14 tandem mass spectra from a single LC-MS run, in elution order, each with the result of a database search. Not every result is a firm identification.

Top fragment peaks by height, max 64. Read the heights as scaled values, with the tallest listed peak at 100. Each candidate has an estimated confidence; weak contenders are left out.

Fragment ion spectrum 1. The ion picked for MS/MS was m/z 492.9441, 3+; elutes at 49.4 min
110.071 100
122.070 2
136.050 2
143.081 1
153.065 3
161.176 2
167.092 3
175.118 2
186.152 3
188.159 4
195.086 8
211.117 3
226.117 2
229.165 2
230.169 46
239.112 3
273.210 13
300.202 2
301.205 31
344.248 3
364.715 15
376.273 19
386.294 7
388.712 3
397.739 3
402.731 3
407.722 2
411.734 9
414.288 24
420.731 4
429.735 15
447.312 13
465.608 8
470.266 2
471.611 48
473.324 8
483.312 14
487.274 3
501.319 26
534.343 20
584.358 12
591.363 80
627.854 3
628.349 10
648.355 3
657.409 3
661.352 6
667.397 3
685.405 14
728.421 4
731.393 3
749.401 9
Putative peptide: (tmt)-ALSM(ox)THGSAK(tmt), probability 99%
PTMs: a TMT 6/10/11-plex tag on the N-terminus, oxidation on M4 and a TMT 6/10/11-plex tag on K10; Calculated mass: 1475.8172 Da; Precursor error: -4.5 ppm; Backbone bonds with an ion: 9 of 9; Measured neutral mass: 1475.810 Da
Marked peaks: 110.071 -> immonium H | 167.092 -> internal-HG-CO | 195.086 -> internal-HG | 211.117 -> internal-TH-CO | 230.169 -> intact tag | 239.112 -> internal-TH | 273.210 -> a1+ | 301.205 -> b1+ | 364.715 -> y5++ | 376.273 -> y1+ | 386.294 -> a2+ | 414.288 -> b2+ | 447.312 -> y2+ | 471.611 -> prec-CH4SO+++ | 473.324 -> a3+ | 483.312 -> b3-H2O+ | 501.319 -> b3+ | 534.343 -> y3+ | 584.358 -> b4-CH4SO+ | 591.363 -> y4+ | 648.355 -> b4+ | 685.405 -> b5-CH4SO+ | 728.421 -> y5+ | 731.393 -> b5-H2O+ | 749.401 -> b5+

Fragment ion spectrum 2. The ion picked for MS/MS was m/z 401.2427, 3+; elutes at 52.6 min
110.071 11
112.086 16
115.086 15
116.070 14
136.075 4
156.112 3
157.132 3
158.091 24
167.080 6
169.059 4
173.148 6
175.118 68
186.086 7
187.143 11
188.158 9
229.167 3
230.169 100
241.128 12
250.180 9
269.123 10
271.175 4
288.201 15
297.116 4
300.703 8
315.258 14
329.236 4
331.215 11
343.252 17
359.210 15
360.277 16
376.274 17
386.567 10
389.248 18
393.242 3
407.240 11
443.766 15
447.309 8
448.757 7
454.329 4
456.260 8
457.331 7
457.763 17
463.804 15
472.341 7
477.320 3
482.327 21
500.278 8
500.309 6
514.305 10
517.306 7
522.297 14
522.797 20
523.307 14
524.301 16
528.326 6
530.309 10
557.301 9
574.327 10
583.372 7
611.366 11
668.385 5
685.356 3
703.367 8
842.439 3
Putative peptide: (tmt)-LREGQTLR, probability 99%
PTMs: a TMT 6/10/11-plex tag on the N-terminus; Calculated mass: 1200.7142 Da; Precursor error: -6.6 ppm; Backbone bonds with an ion: 7 of 7; Measured neutral mass: 1200.706 Da
Marked peaks: 112.086 -> immonium R-NH3 | 158.091 -> y1-NH3+ | 175.118 -> y1+ | 230.169 -> intact tag | 250.180 -> b2++ | 271.175 -> y2-NH3+ | 288.201 -> y2+ | 315.258 -> a1+ | 343.252 -> b1+ | 389.248 -> y3+ | 407.240 -> b5++ | 448.757 -> b6-H2O++ | 457.763 -> b6++ | 482.327 -> b2-NH3+ | 500.278 -> y4-NH3+ | 514.305 -> b7++ | 517.306 -> y4+ | 557.301 -> y5-NH3+ | 574.327 -> y5+ | 611.366 -> b3-NH3+ | 668.385 -> b4-NH3+ | 685.356 -> y6-H2O+ | 703.367 -> y6+ | 842.439 -> y7-NH3+

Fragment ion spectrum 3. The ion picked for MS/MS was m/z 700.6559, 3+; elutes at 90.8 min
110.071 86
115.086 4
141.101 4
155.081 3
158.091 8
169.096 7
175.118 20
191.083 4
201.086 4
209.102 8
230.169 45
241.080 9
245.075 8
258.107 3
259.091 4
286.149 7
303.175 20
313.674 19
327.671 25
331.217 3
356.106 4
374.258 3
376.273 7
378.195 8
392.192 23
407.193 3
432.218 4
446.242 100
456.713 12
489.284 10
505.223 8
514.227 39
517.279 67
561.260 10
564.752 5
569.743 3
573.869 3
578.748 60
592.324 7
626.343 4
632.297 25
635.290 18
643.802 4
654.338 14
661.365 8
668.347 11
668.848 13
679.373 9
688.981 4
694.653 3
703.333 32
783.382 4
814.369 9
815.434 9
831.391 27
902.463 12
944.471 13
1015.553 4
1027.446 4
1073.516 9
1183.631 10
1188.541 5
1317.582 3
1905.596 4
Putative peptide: (tmt)-TDAHEEDELQAAEEQR, probability 99%
PTMs: a TMT 6/10/11-plex tag on the N-terminus; Calculated mass: 2098.9606 Da; Precursor error: -7.0 ppm; Backbone bonds with an ion: 15 of 15; Measured neutral mass: 2098.946 Da
Marked peaks: 110.071 -> immonium H | 158.091 -> y1-NH3+ | 175.118 -> y1+ | 201.086 -> internal-AE | 209.102 -> internal-AH | 230.169 -> intact tag | 241.080 -> internal-EE-H2O | 245.075 -> internal-ED | 258.107 -> internal-EQ | 259.091 -> internal-EE | 286.149 -> y2-NH3+ | 303.175 -> y2+ | 327.671 -> b4++ | 331.217 -> b1+ | 392.192 -> b5++ | 407.193 -> y7-H2O++ | 432.218 -> y3+ | 446.242 -> b2+ | 456.713 -> b6++ | 489.284 -> a3+ | 505.223 -> b7-H2O++ | 514.227 -> b7++ | 517.279 -> b3+ | 561.260 -> y4+ | 569.743 -> b8-H2O++ | 578.748 -> b8++ | 626.343 -> a4+ | 632.297 -> y5+ | 635.290 -> b9++ | 654.338 -> b4+ | 694.653 -> prec-H2O+++ | 703.333 -> y6+ | 783.382 -> b5+ | 814.369 -> y7-NH3+ | 831.391 -> y7+ | 944.471 -> y8+ | 1027.446 -> b7+ | 1073.516 -> y9+ | 1188.541 -> y10+ | 1317.582 -> y11+

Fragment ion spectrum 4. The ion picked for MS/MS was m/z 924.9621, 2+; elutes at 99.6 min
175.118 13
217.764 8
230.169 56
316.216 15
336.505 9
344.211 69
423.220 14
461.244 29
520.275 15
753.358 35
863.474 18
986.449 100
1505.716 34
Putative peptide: (tmt)-NPPPLDPSEPDNTAR, probability 90%
PTMs: a TMT 6/10/11-plex tag on the N-terminus; Calculated mass: 1847.9216 Da; Precursor error: -6.5 ppm; Backbone bonds with an ion: 4 of 14; Measured neutral mass: 1847.910 Da
Marked peaks: 175.118 -> y1+ | 230.169 -> intact tag | 316.216 -> a1+ | 344.211 -> b1+ | 423.220 -> internal-PPLD | 461.244 -> y4+ | 520.275 -> internal-PPPLD | 753.358 -> y14++ | 863.474 -> b6+ | 986.449 -> y9+ | 1505.716 -> y14+

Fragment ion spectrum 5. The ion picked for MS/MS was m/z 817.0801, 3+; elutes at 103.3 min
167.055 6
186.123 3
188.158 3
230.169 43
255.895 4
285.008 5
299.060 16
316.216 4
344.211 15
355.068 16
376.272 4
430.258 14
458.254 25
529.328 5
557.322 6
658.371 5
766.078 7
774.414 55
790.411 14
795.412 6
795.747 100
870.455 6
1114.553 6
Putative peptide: (tmt)-NNVTPDMM(ox)EEM(ox)YK(tmt)K(tmt), probability 35% / (tmt)-NNVTPDM(ox)MEEM(ox)YK(tmt)K(tmt), probability 30% / (tmt)-NNVTPDM(ox)M(ox)EEMYK(tmt)K(tmt), probability 25%
Measured neutral mass: 2448.218 Da
Marked peaks, assuming the first: 230.169 -> intact tag | 316.216 -> a1+ | 344.211 -> b1+ | 376.272 -> y1+ | 430.258 -> a2+ | 458.254 -> b2+ | 529.328 -> a3+ | 557.322 -> b3+ | 658.371 -> b4+ | 790.411 -> y8++ | 795.747 -> prec-CH4SO+++ | 870.455 -> b6+

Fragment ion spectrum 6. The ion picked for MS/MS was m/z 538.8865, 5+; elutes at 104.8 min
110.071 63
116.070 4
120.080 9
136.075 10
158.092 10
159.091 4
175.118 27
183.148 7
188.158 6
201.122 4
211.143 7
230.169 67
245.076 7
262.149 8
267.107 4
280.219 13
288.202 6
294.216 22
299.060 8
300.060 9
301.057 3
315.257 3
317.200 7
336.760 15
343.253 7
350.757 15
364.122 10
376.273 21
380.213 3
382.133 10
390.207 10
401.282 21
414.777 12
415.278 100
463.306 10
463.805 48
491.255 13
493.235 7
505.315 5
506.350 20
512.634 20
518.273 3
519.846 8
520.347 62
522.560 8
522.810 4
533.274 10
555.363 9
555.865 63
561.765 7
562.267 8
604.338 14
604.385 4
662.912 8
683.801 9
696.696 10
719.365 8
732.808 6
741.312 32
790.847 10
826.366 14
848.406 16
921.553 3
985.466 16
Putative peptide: (tmt)-K(tmt)LEPLAVDEDHHEDLTQSR, probability 99%
PTMs: a TMT 6/10/11-plex tag on the N-terminus and a TMT 6/10/11-plex tag on K1; Calculated mass: 2689.4077 Da; Precursor error: -4.3 ppm; Backbone bonds with an ion: 17 of 18; Measured neutral mass: 2689.396 Da
Marked peaks: 110.071 -> immonium H | 158.092 -> y1-NH3+ | 175.118 -> y1+ | 183.148 -> internal-PL-CO | 211.143 -> internal-PL | 230.169 -> intact tag | 245.076 -> internal-DE | 262.149 -> y2+ | 267.107 -> internal-HE | 294.216 -> b1++ | 350.757 -> b2++ | 364.122 -> internal-EDH-H2O | 382.133 -> internal-EDH | 390.207 -> y3+ | 415.278 -> b3++ | 463.805 -> b4++ | 491.255 -> y4+ | 493.235 -> y8++ | 520.347 -> b5++ | 555.865 -> b6++ | 561.765 -> y9++ | 562.267 -> y9++ iso1 | 604.338 -> y5+ | 662.912 -> b8++ | 683.801 -> y11++ | 719.365 -> y6+ | 741.312 -> y12++ | 790.847 -> y13++ | 826.366 -> y14++ | 848.406 -> y7+ | 985.466 -> y8+

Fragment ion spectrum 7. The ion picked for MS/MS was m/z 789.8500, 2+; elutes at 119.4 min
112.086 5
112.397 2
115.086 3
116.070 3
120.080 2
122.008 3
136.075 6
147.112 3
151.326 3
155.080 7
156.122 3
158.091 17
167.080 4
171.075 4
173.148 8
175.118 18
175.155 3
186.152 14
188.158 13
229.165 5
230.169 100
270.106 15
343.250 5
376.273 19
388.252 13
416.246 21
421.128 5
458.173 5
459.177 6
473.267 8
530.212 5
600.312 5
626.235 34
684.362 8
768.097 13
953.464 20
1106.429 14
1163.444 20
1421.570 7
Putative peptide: (tmt)-WGPGGPGDTSGGC(mmts)R, probability 90%
PTMs: a TMT 6/10/11-plex tag on the N-terminus and methylthio (MMTS) blocking on C13; Calculated mass: 1577.6918 Da; Precursor error: -4.0 ppm; Backbone bonds with an ion: 5 of 13; Measured neutral mass: 1577.685 Da
Marked peaks: 112.086 -> immonium R-NH3 | 158.091 -> y1-NH3+ | 175.118 -> y1+ | 230.169 -> intact tag | 270.106 -> internal-PGD | 388.252 -> a1+ | 416.246 -> b1+ | 421.128 -> y4-NH3+ | 473.267 -> b2+ | 626.235 -> y6+ | 684.362 -> b5+ | 953.464 -> b8+ | 1106.429 -> y12+ | 1163.444 -> y13+

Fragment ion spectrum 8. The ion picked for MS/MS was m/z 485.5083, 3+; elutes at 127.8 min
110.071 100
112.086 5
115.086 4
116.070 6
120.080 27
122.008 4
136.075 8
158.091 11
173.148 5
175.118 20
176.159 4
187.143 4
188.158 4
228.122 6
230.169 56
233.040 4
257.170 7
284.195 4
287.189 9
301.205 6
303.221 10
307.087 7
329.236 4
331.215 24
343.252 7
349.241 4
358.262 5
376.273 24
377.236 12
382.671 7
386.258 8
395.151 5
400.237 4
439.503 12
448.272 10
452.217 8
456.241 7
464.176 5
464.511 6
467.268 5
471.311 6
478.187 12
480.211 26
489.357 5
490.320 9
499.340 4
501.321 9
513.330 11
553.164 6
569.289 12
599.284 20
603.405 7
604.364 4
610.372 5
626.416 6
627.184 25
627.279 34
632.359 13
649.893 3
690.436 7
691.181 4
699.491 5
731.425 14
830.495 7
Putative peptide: (tmt)-TC(mmts)FHC(mmts)M(ox)AC(mmts)R, probability 98%
PTMs: a TMT 6/10/11-plex tag on the N-terminus, methylthio (MMTS) blocking on C2, methylthio (MMTS) blocking on C5, oxidation on M6 and methylthio (MMTS) blocking on C8; Calculated mass: 1453.5128 Da; Precursor error: -6.7 ppm; Backbone bonds with an ion: 6 of 8; Measured neutral mass: 1453.503 Da
Marked peaks: 110.071 -> immonium H | 112.086 -> immonium R-NH3 | 120.080 -> immonium F | 158.091 -> y1-NH3+ | 175.118 -> y1+ | 230.169 -> intact tag | 303.221 -> a1+ | 307.087 -> y2-NH3+ | 331.215 -> b1+ | 382.671 -> b4++ | 395.151 -> y3+ | 452.217 -> a2+ | 464.176 -> prec-CH4SO+++ | 464.511 -> prec-CH4SO+++ iso1 | 478.187 -> y4-CH4SO+ | 480.211 -> b2+ | 599.284 -> a3+ | 627.184 -> y5-CH4SO+ | 627.279 -> b3+ | 691.181 -> y5+

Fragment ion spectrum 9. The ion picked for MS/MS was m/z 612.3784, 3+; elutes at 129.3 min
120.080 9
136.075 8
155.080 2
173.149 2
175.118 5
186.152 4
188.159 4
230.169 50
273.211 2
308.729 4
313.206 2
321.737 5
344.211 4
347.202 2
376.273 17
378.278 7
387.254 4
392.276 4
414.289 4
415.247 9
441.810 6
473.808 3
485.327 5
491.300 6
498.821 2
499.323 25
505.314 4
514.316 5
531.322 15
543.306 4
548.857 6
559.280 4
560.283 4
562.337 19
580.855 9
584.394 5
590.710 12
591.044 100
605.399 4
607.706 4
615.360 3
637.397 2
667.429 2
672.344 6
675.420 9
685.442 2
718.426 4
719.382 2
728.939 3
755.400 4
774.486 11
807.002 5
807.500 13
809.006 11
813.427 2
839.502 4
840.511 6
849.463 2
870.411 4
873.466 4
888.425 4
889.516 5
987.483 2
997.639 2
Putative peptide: (tmt)-M(ox)K(tmt)IVDVIGEK(tmt), probability 99%
PTMs: a TMT 6/10/11-plex tag on the N-terminus, oxidation on M1, a TMT 6/10/11-plex tag on K2 and a TMT 6/10/11-plex tag on K10; Calculated mass: 1834.1206 Da; Precursor error: -4.0 ppm; Backbone bonds with an ion: 6 of 9; Measured neutral mass: 1834.113 Da
Marked peaks: 230.169 -> intact tag | 376.273 -> y1+ | 473.808 -> b4++ | 505.314 -> y2+ | 531.322 -> b5++ | 562.337 -> y3+ | 580.855 -> b6++ | 591.044 -> prec-CH4SO+++ | 637.397 -> b7++ | 675.420 -> y4+ | 774.486 -> y5+ | 889.516 -> y6+ | 997.639 -> b5-CH4SO+
Probable second peptide in the scan: (tmt)-NAVTQEFGPVPDTAR, charge 3, m/z 610.99; its peaks: 175.118 -> y1+ | 347.202 -> y3+ | 415.247 -> b2+ | 514.316 -> b3+ | 559.280 -> y5+ | 615.360 -> b4+ | 755.400 -> y7+

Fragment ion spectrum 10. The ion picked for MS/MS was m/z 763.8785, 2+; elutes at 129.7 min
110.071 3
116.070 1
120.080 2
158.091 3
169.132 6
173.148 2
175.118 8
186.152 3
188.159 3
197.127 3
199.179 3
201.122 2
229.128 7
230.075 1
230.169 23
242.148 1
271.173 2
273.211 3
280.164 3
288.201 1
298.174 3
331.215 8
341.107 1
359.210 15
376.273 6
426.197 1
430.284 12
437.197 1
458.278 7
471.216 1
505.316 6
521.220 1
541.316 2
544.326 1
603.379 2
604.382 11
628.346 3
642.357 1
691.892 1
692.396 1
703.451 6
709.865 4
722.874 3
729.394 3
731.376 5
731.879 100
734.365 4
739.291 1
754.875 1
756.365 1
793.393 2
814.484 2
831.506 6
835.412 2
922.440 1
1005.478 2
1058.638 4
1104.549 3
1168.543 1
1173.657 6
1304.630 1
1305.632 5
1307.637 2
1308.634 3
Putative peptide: (tmt)-EVM(ox)STPVTC(mmts)LR, probability 99%
PTMs: a TMT 6/10/11-plex tag on the N-terminus, oxidation on M3 and methylthio (MMTS) blocking on C9; Calculated mass: 1525.7505 Da; Precursor error: -5.3 ppm; Backbone bonds with an ion: 8 of 10; Measured neutral mass: 1525.742 Da
Marked peaks: 158.091 -> y1-NH3+ | 175.118 -> y1+ | 230.169 -> intact tag | 271.173 -> y2-NH3+ | 280.164 -> internal-TPV-H2O | 288.201 -> y2+ | 298.174 -> internal-TPV | 331.215 -> a1+ | 359.210 -> b1+ | 430.284 -> a2+ | 437.197 -> y3+ | 458.278 -> b2+ | 521.220 -> y4-NH3+ | 541.316 -> b3-CH4SO+ | 628.346 -> b4-CH4SO+ | 729.394 -> b5-CH4SO+ | 731.879 -> prec-CH4SO++ | 734.365 -> y6+ | 754.875 -> prec-H2O++ | 793.393 -> b5+ | 835.412 -> y7+ | 922.440 -> y8+ | 1005.478 -> y9-CH4SO+ | 1104.549 -> y10-CH4SO+ | 1168.543 -> y10+

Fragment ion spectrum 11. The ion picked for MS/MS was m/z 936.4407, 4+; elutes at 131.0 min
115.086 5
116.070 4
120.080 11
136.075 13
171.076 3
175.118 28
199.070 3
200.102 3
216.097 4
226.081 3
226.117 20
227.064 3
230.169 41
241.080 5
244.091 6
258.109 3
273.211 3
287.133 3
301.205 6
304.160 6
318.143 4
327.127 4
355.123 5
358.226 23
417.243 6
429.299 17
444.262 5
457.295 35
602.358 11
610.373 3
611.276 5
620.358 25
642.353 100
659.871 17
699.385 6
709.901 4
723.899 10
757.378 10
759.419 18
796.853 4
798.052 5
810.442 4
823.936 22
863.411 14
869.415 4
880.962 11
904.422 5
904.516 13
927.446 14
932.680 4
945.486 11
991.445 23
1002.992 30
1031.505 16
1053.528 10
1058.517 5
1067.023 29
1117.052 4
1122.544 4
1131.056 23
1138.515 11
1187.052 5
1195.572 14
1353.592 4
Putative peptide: (tmt)-AGVYPEK(tmt)DQAENEDGAQENTFSM(ox)DPQLER, probability 99%
PTMs: a TMT 6/10/11-plex tag on the N-terminus, a TMT 6/10/11-plex tag on K7 and oxidation on M23; Calculated mass: 3741.7470 Da; Precursor error: -3.6 ppm; Backbone bonds with an ion: 24 of 28; Measured neutral mass: 3741.734 Da
Marked peaks: 120.080 -> immonium F | 136.075 -> immonium Y | 175.118 -> y1+ | 200.102 -> internal-QA | 216.097 -> internal-NT | 226.117 -> internal-PQ | 230.169 -> intact tag | 244.091 -> internal-DQ | 258.109 -> internal-QE | 273.211 -> a1+ | 287.133 -> y2-NH3+ | 301.205 -> b1+ | 304.160 -> y2+ | 358.226 -> b2+ | 417.243 -> y3+ | 429.299 -> a3+ | 457.295 -> b3+ | 602.358 -> b7++ | 611.276 -> y10-H2O++ | 620.358 -> b4+ | 642.353 -> y5+ | 659.871 -> b8++ | 699.385 -> internal-PEK(tmt)D | 723.899 -> b9++ | 757.378 -> y6+ | 759.419 -> b10++ | 796.853 -> y13-H2O++ | 823.936 -> b11++ | 880.962 -> b12++ | 904.422 -> y7+ | 927.446 -> y8-CH4SO+ | 945.486 -> b13++ | 991.445 -> y8+ | 1002.992 -> b14++ | 1031.505 -> b15++ | 1058.517 -> b16-NH3++ | 1067.023 -> b16++ | 1122.544 -> b17-NH3++ | 1131.056 -> b17++ | 1138.515 -> y9+ | 1187.052 -> b18-NH3++ | 1195.572 -> b18++ | 1353.592 -> y11+

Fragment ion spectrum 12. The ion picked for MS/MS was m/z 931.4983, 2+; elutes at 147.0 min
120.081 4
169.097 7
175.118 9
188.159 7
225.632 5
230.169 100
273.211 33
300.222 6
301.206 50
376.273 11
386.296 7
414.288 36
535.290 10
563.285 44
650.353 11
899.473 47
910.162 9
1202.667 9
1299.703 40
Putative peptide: (tmt)-ALC(mmts)PPAESQLSNK(tmt), probability 90%
PTMs: a TMT 6/10/11-plex tag on the N-terminus, methylthio (MMTS) blocking on C3 and a TMT 6/10/11-plex tag on K13; Calculated mass: 1860.9843 Da; Precursor error: -1.2 ppm; Backbone bonds with an ion: 4 of 12; Measured neutral mass: 1860.982 Da
Marked peaks: 169.097 -> internal-PA | 230.169 -> intact tag | 273.211 -> a1+ | 301.206 -> b1+ | 376.273 -> y1+ | 386.296 -> a2+ | 414.288 -> b2+ | 535.290 -> a3+ | 563.285 -> b3+ | 650.353 -> y10++ | 1299.703 -> y10+

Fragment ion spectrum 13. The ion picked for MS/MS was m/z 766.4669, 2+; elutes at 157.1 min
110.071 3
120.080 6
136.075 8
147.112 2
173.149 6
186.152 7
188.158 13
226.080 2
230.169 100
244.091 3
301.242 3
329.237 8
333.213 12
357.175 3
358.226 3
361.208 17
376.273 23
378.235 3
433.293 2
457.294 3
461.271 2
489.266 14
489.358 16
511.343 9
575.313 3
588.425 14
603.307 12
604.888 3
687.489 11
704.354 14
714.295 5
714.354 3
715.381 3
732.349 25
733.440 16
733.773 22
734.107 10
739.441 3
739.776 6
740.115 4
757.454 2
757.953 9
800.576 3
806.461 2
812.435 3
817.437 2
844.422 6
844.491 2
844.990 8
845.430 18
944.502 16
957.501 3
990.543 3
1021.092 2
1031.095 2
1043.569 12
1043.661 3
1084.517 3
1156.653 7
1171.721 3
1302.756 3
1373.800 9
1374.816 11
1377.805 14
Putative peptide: (tmt)-MQNELVVLK(tmt), probability 99%
PTMs: a TMT 6/10/11-plex tag on the N-terminus and a TMT 6/10/11-plex tag on K9; Calculated mass: 1530.9209 Da; Precursor error: -1.1 ppm; Backbone bonds with an ion: 8 of 8; Measured neutral mass: 1530.919 Da
Marked peaks: 230.169 -> intact tag | 333.213 -> a1+ | 357.175 -> internal-NEL | 361.208 -> b1+ | 376.273 -> y1+ | 461.271 -> a2+ | 489.266 -> b2+ | 489.358 -> y2+ | 575.313 -> a3+ | 588.425 -> y3+ | 603.307 -> b3+ | 687.489 -> y4+ | 704.354 -> a4+ | 732.349 -> b4+ | 757.454 -> prec-H2O++ | 757.953 -> prec-NH3++ | 800.576 -> y5+ | 817.437 -> a5+ | 845.430 -> b5+ | 944.502 -> b6+ | 1043.569 -> b7+ | 1043.661 -> y7+ | 1156.653 -> b8+ | 1171.721 -> y8+

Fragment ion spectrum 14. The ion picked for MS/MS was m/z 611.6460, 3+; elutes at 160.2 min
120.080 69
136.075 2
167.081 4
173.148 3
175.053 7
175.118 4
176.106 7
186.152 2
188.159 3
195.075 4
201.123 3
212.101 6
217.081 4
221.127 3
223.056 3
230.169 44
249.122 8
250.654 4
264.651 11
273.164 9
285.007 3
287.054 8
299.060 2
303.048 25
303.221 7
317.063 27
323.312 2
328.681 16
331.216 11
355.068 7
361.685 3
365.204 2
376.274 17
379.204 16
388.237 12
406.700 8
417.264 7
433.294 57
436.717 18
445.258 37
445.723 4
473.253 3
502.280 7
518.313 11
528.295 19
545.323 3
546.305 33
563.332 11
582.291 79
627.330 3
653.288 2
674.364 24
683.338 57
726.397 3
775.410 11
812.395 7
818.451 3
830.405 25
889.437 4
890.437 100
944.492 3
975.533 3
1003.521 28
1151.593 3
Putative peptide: (tmt)-TGGTQTDLFTC(mmts)GK(tmt), probability 99%
PTMs: a TMT 6/10/11-plex tag on the N-terminus, methylthio (MMTS) blocking on C11 and a TMT 6/10/11-plex tag on K13; Calculated mass: 1831.9214 Da; Precursor error: -2.9 ppm; Backbone bonds with an ion: 12 of 12; Measured neutral mass: 1831.916 Da
Marked peaks: 120.080 -> immonium F | 217.081 -> internal-TD | 221.127 -> internal-FT-CO | 230.169 -> intact tag | 249.122 -> internal-FT | 303.221 -> a1+ | 331.216 -> b1+ | 376.274 -> y1+ | 388.237 -> b2+ | 406.700 -> y5-H2O++ | 417.264 -> a3+ | 433.294 -> y2+ | 445.258 -> b3+ | 518.313 -> a4+ | 528.295 -> b4-H2O+ | 546.305 -> b4+ | 582.291 -> y3+ | 674.364 -> b5+ | 683.338 -> y4+ | 775.410 -> b6+ | 812.395 -> y5-H2O+ | 830.405 -> y5+ | 890.437 -> b7+ | 1003.521 -> b8+

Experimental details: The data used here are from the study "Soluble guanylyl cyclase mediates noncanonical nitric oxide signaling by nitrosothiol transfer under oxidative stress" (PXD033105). The study covers Mus musculus and Rattus norvegicus. Digest: trypsin. Acquisition was done on Q Exactive HF.